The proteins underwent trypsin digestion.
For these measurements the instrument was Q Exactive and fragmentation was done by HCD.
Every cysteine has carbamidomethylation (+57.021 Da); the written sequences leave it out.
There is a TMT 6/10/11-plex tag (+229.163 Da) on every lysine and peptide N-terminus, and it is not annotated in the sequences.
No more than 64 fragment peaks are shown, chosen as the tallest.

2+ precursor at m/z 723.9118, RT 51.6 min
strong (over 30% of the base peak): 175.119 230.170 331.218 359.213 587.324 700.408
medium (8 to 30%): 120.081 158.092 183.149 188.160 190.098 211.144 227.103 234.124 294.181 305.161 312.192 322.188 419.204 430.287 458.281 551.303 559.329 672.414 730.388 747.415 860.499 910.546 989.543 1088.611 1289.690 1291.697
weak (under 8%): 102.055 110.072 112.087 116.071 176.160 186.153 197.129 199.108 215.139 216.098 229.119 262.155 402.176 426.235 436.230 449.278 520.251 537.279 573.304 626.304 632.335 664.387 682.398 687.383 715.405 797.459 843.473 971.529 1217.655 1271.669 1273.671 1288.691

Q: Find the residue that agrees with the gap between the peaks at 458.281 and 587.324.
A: The residue mass of glutamate (E) is 129.043, which matches the gap of 129.043.

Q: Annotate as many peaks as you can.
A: 175.119 (y1 +R) | 322.188 (y2 +F) | 436.230 (y3 +N) | 537.279 (y4 +T) | 747.415 (y6 +PL) | 860.499 (y7 +L) | 989.543 (y8 +E) | 1088.611 (y9 +V) | 359.213 (b1 +E) | 458.281 (b2 +V) | 587.324 (b3 +E) | 700.408 (b4 +L) | 797.459 (b5 +P) | 910.546 (b6 +L) | 158.092 (y1-17) | 305.161 (y2-17) | 419.204 (y3-17) | 520.251 (y4-17) | 730.388 (y6-17) | 843.473 (y7-17) | 971.529 (y8-18) | 682.398 (b4-18) | 331.218 (a1) | 430.287 (a2) | 559.329 (a3) | 672.414 (a4) | 715.405 (parent-17^2) | 183.149 (internal LP-28) | 197.129 (internal LT-18) | 211.144 (internal LP) | 215.139 (internal LT) | 216.098 (internal TN) | 229.119 (internal VE) | 294.181 (internal PLT-18) | 312.192 (internal PLT) | 426.235 (internal PLTN) | 573.304 (internal PLTNF) | 102.055 (E immonium) | 112.087 (R-17 immonium) | 120.081 (F immonium) | 230.170 (cleaved tag)

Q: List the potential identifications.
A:
1. EVELPLTNFR - 0.99

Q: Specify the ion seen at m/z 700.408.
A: Ion b4 is the peak at m/z 700.408: the first 4 residues (EVEL), charge 1+.

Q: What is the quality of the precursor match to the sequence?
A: The calculated m/z comes out at 723.9113, for an error of +0.6 ppm.

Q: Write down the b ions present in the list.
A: b1, b2, b3, b4, b5 and b6.